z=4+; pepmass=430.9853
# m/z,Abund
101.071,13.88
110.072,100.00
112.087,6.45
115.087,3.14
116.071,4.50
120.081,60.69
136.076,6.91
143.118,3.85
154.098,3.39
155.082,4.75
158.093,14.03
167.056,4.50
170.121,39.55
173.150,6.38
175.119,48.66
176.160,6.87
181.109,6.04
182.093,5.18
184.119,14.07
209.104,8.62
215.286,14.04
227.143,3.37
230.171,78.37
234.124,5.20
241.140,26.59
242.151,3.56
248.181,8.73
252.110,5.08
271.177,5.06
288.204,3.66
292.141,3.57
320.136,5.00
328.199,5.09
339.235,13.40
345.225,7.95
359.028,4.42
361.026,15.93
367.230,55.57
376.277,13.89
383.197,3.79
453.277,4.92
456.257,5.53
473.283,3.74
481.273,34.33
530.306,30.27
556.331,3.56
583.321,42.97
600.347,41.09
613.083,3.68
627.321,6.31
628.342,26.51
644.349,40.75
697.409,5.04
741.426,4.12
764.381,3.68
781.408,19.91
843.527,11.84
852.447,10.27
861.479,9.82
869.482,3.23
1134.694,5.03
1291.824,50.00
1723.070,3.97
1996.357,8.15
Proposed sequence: [TMT6plex]-HNFLQAHNGQGLR
Certainty: high
Also possible: none close
PTMs: a TMT 6/10/11-plex tag on the N-terminus | Molecular formula: C72[13C]4H118N25[15N]O20 | Calculated mass: 1719.9120 Da | Explained intensity: 70% | Backbone bonds with an ion: 12 of 12 | Protein match: Tyrosine-protein phosphatase non-receptor type 23 (PTPN23, Q9H3S7) | Observed mass: 1719.912 Da
Assigned peaks:
* 175.119 = y1
* 288.204 = y2
* 345.225 = y3
* 473.283 = y4
* 530.306 = y5
* 644.349 = y6
* 781.408 = y7
* 852.447 = y8
* 367.230 = b1
* 184.119 = b1 2+
* 481.273 = b2
* 241.140 = b2 2+
* 628.342 = b3
* 741.426 = b4
* 869.482 = b5
* 158.093 = y1-NH3
* 271.177 = y2-NH3
* 328.199 = y3-NH3
* 456.257 = y4-NH3
* 627.321 = y6-NH3
* 764.381 = y7-NH3
* 339.235 = a1
* 453.277 = a2
* 600.347 = a3
* 181.109 = internal-AH-CO
* 209.104 = internal-AH
* 242.151 = internal-LQ
* 252.110 = internal-HN
* 101.071 = imm. Q
* 110.072 = imm. H
* 112.087 = imm. R-NH3
* 120.081 = imm. F
* 230.171 = tag ion

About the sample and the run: The material is from Homo sapiens. Recorded for this sample: strain: iPSC line with NKX2-1 GFP and SFTPC tdTomato reporters; material: iPSC-derived alveolar epithelial type 2 cells; genotype: doxycycline-inducible KRAS G12D in AAVS1; extract: whole proteome; tmt mix: doxycycline vs vehicle. Digest: trypsin. These spectra were measured on Q Exactive HF-X. Where isotope peaks gave a fragment's charge, it was converted to its singly charged m/z.